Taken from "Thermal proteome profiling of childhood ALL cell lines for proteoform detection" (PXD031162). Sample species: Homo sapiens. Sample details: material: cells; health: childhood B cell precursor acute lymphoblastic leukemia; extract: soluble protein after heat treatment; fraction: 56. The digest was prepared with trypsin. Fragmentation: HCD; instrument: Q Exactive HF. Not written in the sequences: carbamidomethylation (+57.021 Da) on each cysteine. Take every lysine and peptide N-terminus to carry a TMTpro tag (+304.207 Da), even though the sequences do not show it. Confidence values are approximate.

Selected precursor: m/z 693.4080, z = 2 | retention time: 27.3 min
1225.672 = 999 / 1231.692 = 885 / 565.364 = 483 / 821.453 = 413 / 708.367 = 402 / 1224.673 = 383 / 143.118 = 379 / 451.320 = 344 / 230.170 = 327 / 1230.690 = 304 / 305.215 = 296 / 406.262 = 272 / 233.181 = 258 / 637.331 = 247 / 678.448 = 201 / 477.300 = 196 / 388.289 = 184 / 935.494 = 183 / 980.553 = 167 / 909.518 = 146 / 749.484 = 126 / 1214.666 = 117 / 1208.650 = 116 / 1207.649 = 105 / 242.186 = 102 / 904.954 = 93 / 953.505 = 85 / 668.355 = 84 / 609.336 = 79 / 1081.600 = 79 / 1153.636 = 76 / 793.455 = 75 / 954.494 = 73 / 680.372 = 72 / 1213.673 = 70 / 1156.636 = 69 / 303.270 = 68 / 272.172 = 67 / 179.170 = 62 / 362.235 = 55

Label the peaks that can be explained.
y1 +K	451.320
y2 +N	565.364
y3 +I	678.448
y4 +A	749.484
y5 +C	909.518
y6 +A	980.553
b1 +T	406.262
b2 +A	477.300
b3 +C	637.331
b4 +A	708.367
b5 +I	821.453
b6 +N	935.494
a3	609.336
a4	680.372
a5	793.455
cleaved tag	305.215

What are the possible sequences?
- TACAINK | 99%

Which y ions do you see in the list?
y1, y2, y3, y4, y5 and y6.

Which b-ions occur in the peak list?
b1, b2, b3, b4, b5 and b6.

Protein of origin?
Protein FAM98A (FAM98A, Q8NCA5), residues 290 to 296 (shared; other genes: 1).